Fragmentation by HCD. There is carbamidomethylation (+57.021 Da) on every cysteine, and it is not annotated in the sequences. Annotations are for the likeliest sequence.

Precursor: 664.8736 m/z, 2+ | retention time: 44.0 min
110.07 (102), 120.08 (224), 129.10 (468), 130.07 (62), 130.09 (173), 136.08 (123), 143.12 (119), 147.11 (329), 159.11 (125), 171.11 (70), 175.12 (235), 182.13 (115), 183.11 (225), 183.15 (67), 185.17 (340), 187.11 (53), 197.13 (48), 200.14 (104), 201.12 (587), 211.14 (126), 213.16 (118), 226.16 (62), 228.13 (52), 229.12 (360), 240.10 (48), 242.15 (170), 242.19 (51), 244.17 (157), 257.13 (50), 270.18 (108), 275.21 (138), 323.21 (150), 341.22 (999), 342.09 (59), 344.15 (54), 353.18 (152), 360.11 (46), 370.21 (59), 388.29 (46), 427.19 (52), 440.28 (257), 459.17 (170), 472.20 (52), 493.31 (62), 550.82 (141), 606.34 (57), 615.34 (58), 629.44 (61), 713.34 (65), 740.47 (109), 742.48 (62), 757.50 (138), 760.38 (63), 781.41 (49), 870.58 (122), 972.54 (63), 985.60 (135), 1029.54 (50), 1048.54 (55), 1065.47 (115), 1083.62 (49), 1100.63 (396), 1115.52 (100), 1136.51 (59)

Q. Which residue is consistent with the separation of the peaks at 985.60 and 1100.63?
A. The match is aspartate (D): gap 115.03, residue mass 115.03.

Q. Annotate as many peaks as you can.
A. y1 +K 147.11, y2 +K 275.21, y3 +L 388.29, y5 +QL 629.44, y6 +Q 757.50, y7 +I 870.58, y8 +D 985.60, y8++ 493.31, y9 +D 1100.63, y9++ 550.82, y10++ +E 615.34, b2 +VE 229.12, b3 +D 344.15, b4 +D 459.17, y1-H2O 129.10, y1-NH3 130.09, y6-NH3 740.47, y9-NH3 1083.62, y10-H2O++ 606.34, a2 201.12, internal-EDD-H2O 342.09, internal-EDD 360.11, internal-IQQ 370.21, internal-DDIQ 472.20

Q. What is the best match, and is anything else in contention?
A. VEDDIQQLLKK (99%)

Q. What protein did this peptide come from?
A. 26S proteasome regulatory subunit 7 (PSMC2, P35998), residues 48 to 58.

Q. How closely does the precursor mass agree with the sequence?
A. Expected m/z 664.8746; deviation -1.6 ppm.

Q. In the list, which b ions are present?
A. b2, b3 and b4.